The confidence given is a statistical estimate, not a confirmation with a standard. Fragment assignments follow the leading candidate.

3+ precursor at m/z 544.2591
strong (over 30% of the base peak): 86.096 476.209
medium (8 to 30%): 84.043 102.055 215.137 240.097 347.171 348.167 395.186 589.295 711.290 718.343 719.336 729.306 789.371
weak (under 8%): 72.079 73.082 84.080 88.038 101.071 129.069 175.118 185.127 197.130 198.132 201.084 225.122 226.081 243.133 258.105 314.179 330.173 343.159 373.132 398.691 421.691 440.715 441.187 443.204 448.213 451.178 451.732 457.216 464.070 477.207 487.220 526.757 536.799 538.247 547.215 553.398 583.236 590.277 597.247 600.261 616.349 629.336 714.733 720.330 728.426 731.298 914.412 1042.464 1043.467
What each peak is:
y1 +R 175.118
y3 +GD 347.171
y4 +E 476.209
y5 +L 589.295
y6 +E 718.343
y7 +A 789.371
y7^2 395.186
y8^2 +L 451.732
b2 +EQ 258.105
b5 +VEN 600.261
b6 +E 729.306
b9 +LAE 1042.464
b2-H2O 240.097
b5-NH3 583.236
b6-H2O 711.290
a1 102.055
prec-H2O^3 538.247
int. LA 185.127
int. EL-CO 215.137
int. EL-H2O 225.122
int. EL 243.133
int. VEN 343.159
int. ENE 373.132
imm. V 72.079
imm. E-H2O 84.043
imm. L/I 86.096
imm. D 88.038
imm. Q 101.071
b9 M+1 1043.467
Peptide candidates:
- EQVENELAELEGDR (99%)
Modifications: none; Chemical formula: C66H107N19O29; Precursor error: +4.4 ppm; Intensity explained: 70%; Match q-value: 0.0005; Species: Haloferax mediterranei; Residues the ladder does not order: E1-Q2, V3-N5, G12-D13

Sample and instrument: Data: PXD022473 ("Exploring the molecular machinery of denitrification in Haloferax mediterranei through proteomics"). Material from Haloferax mediterranei ATCC 33500 was analysed. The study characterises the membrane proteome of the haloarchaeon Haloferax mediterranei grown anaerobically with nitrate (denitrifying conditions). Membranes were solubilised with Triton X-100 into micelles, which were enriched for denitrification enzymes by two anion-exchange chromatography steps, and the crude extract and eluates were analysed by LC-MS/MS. Sample conditions: strain: R-4 (ATCC 33500); material: membrane fraction (detergent micelles); genotype: wild type; treatment: anaerobic with 50 mM nitrate (denitrifying); time: 6 days anaerobic incubation; medium: 20% salt water with 0.5% yeast extract; extract: Triton X-100 solubilised membrane proteins; method: reversed-phase peptide LC, positive ESI QTOF, Auto MS/MS. Protease for the digest: trypsin. Fragmented using CID.